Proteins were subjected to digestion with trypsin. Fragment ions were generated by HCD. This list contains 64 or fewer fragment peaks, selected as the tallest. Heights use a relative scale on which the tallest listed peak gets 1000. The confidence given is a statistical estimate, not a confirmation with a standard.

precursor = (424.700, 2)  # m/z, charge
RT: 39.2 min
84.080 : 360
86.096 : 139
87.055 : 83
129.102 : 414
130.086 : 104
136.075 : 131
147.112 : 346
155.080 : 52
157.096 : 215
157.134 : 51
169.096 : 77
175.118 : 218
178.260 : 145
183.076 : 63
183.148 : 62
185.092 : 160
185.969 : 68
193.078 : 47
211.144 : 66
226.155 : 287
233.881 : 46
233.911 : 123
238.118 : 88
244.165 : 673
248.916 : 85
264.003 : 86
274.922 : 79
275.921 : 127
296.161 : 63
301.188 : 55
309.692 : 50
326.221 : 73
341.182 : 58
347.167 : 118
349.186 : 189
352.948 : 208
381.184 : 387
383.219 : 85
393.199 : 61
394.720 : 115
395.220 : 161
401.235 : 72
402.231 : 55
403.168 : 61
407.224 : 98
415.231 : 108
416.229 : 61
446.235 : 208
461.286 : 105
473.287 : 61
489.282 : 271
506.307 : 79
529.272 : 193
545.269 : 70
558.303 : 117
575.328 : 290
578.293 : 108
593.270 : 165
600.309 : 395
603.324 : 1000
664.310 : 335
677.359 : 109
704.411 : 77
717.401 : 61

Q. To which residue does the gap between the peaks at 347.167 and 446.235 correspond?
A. That is a gap of 99.068, so it matches valine (V) (residue mass 99.068).

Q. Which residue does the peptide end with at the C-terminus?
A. R, that is, arginine.

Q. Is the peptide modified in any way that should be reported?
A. The answer is yes: oxidation on M4.

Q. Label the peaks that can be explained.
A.
mz,ion
157.10,a2+
175.12,y1+
185.09,b2+
238.12,b3-H2O+
347.17,y3+
349.19,y7-CH4SO++
381.18,y7++
403.17,b4+
446.24,y4+
529.27,y5-CH4SO+
593.27,y5+
600.31,y6-CH4SO+
664.31,y6+

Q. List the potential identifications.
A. SPAM[+15.9949]VGDR (99%)

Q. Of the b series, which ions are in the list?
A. b2 and b4.

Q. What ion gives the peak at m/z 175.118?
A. The peak at m/z 175.118 is the ion y1+, which here means the last residue (R), charge 1+.

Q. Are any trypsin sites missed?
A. Zero.